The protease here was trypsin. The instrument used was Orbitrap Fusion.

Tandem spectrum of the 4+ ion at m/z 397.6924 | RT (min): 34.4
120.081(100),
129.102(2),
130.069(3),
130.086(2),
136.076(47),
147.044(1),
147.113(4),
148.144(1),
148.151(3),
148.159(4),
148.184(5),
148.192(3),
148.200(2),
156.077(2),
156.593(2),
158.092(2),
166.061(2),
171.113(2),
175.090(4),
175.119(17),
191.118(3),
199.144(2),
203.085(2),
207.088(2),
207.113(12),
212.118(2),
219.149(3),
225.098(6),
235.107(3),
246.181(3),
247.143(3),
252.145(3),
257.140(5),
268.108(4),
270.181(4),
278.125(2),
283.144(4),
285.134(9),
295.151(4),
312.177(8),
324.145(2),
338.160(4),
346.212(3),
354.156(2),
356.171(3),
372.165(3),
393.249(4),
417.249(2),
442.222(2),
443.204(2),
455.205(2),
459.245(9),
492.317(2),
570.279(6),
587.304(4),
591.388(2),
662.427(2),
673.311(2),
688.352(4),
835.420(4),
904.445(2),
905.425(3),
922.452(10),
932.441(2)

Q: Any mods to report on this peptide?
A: Modifications to report: none.

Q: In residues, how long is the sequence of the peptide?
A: It contains 12 residues.

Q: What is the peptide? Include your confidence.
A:
1) FYAFHSFTQFHR | high

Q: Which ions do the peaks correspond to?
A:
175.119 → y1
312.177 → y2
156.593 → y2^2+
459.245 → y3
587.304 → y4
688.352 → y5
835.420 → y6
922.452 → y7
158.092 → y1-17
295.151 → y2-17
442.222 → y3-17
570.279 → y4-17
904.445 → y7-18
905.425 → y7-17
283.144 → a2
207.088 → int HS-18
207.113 → int YA-28
225.098 → int HS
235.107 → int YA
257.140 → int FH-28
285.134 → int FH
354.156 → int FHS-18
356.171 → int AFH
372.165 → int FHS
443.204 → int AFHS
120.081 → imm F
136.076 → imm Y

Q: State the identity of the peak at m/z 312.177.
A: m/z 312.177 is identified as y2, representing the last 2 residues (HR), charge 1+.

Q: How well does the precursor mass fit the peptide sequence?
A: Error in ppm: -0.9 (calculated m/z 397.6927).

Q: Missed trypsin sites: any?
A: No, none.

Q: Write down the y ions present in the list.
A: y1, y2, y3, y4, y5, y6 and y7.